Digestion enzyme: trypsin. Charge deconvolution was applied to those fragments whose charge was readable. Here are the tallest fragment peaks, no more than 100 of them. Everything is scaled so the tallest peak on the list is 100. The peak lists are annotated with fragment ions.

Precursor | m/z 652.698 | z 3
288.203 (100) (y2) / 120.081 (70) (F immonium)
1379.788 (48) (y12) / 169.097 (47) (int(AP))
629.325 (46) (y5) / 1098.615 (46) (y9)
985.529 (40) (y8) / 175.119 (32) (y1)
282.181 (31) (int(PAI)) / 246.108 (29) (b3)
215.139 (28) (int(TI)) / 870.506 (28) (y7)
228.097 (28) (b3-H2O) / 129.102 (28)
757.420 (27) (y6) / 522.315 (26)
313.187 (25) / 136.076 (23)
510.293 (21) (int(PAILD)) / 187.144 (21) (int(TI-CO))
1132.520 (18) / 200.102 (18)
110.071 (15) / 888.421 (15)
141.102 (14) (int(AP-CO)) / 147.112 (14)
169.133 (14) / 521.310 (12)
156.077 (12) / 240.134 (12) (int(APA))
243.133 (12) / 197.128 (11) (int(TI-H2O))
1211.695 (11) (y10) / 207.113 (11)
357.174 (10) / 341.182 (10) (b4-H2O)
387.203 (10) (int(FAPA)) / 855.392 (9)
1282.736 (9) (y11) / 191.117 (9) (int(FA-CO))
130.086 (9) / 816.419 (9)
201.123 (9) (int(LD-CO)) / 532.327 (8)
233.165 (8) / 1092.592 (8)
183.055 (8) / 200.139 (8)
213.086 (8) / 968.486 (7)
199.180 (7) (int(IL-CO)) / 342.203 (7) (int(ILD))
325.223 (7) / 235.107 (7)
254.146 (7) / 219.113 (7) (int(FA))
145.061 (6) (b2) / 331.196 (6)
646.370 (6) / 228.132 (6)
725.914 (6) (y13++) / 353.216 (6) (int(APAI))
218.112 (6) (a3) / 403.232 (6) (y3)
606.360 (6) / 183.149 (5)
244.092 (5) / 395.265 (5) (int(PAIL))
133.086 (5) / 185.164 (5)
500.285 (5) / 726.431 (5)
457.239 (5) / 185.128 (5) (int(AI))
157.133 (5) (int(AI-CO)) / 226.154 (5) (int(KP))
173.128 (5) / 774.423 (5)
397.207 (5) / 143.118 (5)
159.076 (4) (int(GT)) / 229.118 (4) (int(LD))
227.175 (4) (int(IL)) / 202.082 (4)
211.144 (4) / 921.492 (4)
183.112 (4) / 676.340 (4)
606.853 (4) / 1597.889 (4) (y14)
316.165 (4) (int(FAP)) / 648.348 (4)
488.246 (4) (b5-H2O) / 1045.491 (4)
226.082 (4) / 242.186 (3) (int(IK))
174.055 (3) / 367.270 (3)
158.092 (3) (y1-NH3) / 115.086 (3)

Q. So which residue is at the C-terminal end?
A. Arginine (R).

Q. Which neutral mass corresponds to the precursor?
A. It comes to 1955.072 Da, via (m/z − 1.00728) × 3.

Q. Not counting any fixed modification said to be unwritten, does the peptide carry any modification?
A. Modifications to report: none.

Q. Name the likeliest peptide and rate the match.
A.
- SGTIFAPAILDIKPEDLR	secure

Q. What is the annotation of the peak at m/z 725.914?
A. Assignment for m/z 725.914: y13++, i.e. the last 13 residues (APAILDIKPEDLR), charge 2+.

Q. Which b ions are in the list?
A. b2 and b3.

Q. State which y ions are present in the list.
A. y1, y2, y3, y5, y6, y7, y8, y9, y10, y11, y12, y13 and y14.